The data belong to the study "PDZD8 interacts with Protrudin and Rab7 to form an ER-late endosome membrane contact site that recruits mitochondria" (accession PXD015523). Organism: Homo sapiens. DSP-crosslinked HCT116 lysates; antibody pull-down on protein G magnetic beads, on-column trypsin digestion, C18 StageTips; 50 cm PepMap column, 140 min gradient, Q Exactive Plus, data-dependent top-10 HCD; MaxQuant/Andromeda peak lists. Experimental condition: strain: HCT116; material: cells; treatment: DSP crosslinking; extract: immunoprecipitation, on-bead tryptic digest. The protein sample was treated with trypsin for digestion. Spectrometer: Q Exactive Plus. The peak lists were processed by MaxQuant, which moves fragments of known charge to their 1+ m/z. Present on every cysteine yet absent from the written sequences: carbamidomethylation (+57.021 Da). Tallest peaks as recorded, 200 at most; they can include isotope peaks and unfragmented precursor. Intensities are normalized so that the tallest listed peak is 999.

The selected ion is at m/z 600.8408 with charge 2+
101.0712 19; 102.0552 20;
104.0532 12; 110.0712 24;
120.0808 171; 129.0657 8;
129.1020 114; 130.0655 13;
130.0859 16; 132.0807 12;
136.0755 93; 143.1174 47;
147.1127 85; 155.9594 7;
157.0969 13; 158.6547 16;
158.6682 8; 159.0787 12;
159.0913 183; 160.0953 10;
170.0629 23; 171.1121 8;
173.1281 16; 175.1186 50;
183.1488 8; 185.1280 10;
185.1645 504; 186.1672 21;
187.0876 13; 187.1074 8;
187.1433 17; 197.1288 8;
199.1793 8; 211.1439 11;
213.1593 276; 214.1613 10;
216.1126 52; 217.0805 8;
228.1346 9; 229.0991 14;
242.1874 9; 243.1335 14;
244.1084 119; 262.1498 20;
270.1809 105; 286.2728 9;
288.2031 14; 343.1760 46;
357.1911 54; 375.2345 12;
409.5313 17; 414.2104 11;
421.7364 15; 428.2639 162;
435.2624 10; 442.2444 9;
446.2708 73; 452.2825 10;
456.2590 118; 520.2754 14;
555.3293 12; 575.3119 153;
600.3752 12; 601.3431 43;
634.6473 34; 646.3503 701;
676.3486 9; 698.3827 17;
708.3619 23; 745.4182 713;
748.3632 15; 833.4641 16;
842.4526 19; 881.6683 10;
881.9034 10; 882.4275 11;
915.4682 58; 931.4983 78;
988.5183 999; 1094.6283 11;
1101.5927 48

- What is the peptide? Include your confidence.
  VLGWVAEALSR (confident)

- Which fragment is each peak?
  102.0552 E immonium
143.1174 LG-CO internal
159.0913 W immonium
160.0953 W immonium isotope
171.1121 LG internal
175.1186 y1
185.1280 AL internal
185.1645 a2
186.1672 a2 isotope
213.1593 b2
214.1613 b2 isotope
216.1126 GW-CO internal
242.1874 a3
244.1084 GW internal
262.1498 y2
270.1809 b3
343.1760 GWV internal
357.1911 LGW internal
375.2345 y3
414.2104 GWVA internal
428.2639 y4-H2O
446.2708 y4
456.2590 b4
555.3293 b5
575.3119 y5
646.3503 y6
745.4182 y7
931.4983 y8
988.5183 y9
1101.5927 y10